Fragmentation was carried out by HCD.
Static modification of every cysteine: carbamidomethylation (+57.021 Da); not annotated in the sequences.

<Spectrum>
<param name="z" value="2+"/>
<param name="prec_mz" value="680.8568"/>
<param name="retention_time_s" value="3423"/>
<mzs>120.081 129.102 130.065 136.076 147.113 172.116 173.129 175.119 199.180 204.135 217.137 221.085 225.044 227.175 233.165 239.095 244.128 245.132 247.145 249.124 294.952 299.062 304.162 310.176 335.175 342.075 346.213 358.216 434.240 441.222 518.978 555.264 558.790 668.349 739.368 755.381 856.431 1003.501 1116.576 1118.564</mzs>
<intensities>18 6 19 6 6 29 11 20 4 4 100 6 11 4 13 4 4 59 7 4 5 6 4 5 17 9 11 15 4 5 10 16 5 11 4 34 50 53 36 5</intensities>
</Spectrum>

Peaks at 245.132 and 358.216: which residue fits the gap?
The gap equals 113.084 and corresponds to leucine or isoleucine (L/I), which has a residue mass of 113.084.

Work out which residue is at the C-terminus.
Arginine [R].

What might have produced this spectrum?
MILFTSLNHER - near certain

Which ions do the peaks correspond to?
- 120.081: immonium F
- 175.119: y1
- 199.180: int IL-CO
- 217.137: a2
- 227.175: int IL
- 245.132: b2
- 249.124: int FT
- 304.162: y2
- 358.216: b3
- 441.222: y3
- 555.264: y4
- 558.790: y9++
- 668.349: y5
- 755.381: y6
- 856.431: y7
- 1003.501: y8
- 1116.576: y9